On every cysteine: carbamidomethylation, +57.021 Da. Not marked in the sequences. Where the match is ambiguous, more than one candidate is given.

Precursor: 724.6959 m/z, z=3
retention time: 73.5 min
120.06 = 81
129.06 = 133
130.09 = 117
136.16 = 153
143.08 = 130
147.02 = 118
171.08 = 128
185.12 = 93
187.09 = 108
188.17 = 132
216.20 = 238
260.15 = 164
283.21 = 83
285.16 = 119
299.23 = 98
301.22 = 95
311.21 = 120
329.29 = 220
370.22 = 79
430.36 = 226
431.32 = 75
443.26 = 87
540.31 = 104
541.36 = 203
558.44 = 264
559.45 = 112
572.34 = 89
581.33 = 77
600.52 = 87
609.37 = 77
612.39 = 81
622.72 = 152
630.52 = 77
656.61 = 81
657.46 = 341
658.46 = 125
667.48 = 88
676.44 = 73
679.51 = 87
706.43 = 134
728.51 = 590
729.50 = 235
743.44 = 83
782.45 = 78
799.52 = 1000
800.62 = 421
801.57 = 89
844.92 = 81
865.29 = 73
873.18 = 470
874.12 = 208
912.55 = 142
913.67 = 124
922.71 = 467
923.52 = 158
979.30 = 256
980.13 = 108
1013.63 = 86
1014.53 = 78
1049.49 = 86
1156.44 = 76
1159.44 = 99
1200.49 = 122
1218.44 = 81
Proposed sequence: NTLVGSDDYGDTLAAVQGLLK plus a sodium ion in place of a proton (+21.982 Da), site not determined (90%)
From protein: Spectrin alpha chain (A0A913XIN2); Position in protein: 1836-1856; Measured neutral mass: 2171.066 Da
Peak annotations: {"imm Y": 136.16, "y1": 147.02, "a2": 188.17, "b2": 216.20, "y2": 260.15, "a3": 301.22, "b3-18": 311.21, "b3 or y6^2": 329.29, "y4": 430.36, "y4 isotope": 431.32, "y5-17": 541.36, "y5": 558.44, "y5 isotope": 559.45, "b6": 572.34, "y6": 657.46, "y6 isotope": 658.46, "y7": 728.51, "y7 isotope": 729.50, "y14^2": 743.44, "y8-17": 782.45, "y8": 799.52, "y8 isotope": 800.62, "y17^2": 873.18, "y9": 912.55, "y18^2": 922.71, "y19^2": 979.30, "y10": 1013.63, "b11": 1159.44}

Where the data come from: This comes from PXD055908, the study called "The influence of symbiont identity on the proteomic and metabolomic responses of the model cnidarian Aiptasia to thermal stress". Organism of origin: Exaiptasia diaphana. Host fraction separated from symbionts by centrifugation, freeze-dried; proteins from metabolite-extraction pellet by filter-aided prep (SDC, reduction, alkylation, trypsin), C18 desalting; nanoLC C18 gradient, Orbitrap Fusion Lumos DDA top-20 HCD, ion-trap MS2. Sample conditions: material: host tissue fraction (symbionts removed). Protease used: trypsin. The peptide ions were fragmented by HCD; the mass spectrometer was Orbitrap Fusion Lumos. Fragment masses are of low resolution, good to about 0.5 m/z.